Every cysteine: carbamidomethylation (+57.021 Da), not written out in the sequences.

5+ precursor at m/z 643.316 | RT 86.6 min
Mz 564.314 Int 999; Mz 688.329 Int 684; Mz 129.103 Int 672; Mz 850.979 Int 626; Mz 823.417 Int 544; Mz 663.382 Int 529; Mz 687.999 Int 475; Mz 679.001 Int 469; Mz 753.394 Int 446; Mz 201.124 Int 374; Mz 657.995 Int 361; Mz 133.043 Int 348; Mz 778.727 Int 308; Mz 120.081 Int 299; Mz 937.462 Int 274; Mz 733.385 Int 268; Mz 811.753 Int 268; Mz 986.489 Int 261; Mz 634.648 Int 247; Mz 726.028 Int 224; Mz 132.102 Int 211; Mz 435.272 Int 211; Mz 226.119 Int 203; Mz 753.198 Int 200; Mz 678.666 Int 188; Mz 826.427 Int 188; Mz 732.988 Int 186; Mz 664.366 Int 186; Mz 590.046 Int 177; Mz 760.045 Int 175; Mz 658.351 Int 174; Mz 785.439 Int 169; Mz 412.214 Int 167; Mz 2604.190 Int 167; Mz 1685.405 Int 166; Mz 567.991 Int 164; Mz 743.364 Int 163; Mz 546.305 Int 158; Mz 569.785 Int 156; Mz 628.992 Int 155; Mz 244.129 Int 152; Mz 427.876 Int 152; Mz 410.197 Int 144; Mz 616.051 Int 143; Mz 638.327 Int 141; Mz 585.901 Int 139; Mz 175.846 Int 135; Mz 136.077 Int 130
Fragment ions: 120.081 -> Imm-F | 132.102 -> y1 | 133.043 -> Imm-C(cam) | 226.119 -> b2-H2O | 244.129 -> b2 | 412.214 -> y6(2+) | 435.272 -> y3 | 546.305 -> y4-H2O | 564.314 -> y4 | 634.648 -> b17(3+) | 663.382 -> y5 | 687.999 -> b18(3+) | 688.329 -> b18(3+) M+1 | 823.417 -> y6 | 937.462 -> y7
Peptide matches:
- DKCVDKPGAKLDSRTETCITNCVERFI: highly likely
Formula: C133H222N40O46S3
Matched intensity: 41%
Organism: Trichoplusia ni
Precursor neutral mass: 3211.544 Da
Stretches of unproven order: D1-K2, C3-T17, I19-T20, R25-F26

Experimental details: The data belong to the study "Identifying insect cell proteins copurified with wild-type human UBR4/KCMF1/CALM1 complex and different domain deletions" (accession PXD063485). The material is from Trichoplusia ni. Sample conditions: strain: High Five cells; material: purified recombinant human UBR4/KCMF1/CALM1 complex with copurified insect proteins; extract: HisTrap affinity and size-exclusion purification. Peptides were produced with Asp-N as the protease. The fragmentation method was HCD, and the measurements were made on Orbitrap Exploris 480.